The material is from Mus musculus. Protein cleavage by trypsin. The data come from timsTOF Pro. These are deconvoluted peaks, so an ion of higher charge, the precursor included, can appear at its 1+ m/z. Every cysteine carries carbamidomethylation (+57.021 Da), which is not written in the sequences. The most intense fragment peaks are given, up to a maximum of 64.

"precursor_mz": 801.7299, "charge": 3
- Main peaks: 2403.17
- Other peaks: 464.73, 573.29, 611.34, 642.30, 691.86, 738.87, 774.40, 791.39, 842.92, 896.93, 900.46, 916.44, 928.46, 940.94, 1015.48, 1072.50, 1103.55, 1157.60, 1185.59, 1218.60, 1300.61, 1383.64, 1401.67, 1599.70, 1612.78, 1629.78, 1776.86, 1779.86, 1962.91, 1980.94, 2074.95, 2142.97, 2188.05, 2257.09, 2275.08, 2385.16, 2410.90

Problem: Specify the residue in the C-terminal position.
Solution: K, that is, lysine.

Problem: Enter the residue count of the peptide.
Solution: Peptide length = 21 residues.

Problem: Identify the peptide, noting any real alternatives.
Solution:
1) KSLEDFAHSGIDTIDYSTYLK: 0.99

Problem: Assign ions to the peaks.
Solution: b8++ (464.73) | b5 (573.29) | y5 (611.34) | b12-NH3++ (642.30) | y6 (774.40) | b7 (791.39) | b16++ (896.93) | a8 (900.46) | b8 (928.46) | b9 (1015.48) | b10 (1072.50) | y9 (1103.55) | a11 (1157.60) | b11 (1185.59) | y10 (1218.60) | b12 (1300.61) | b13-H2O (1383.64) | b13 (1401.67) | y14 (1612.78) | b15 (1629.78) | b18-H2O (1962.91) | b18 (1980.94) | y18 (2074.95) | y19 (2188.05) | b20 (2257.09) | y20 (2275.08) | precursor (2403.17)

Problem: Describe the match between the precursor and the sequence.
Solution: Using the theoretical m/z of 801.7287, one obtains an error of +1.5 ppm.

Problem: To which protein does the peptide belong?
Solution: Prominin-1 (Prom1, O54990), residues 618 to 638.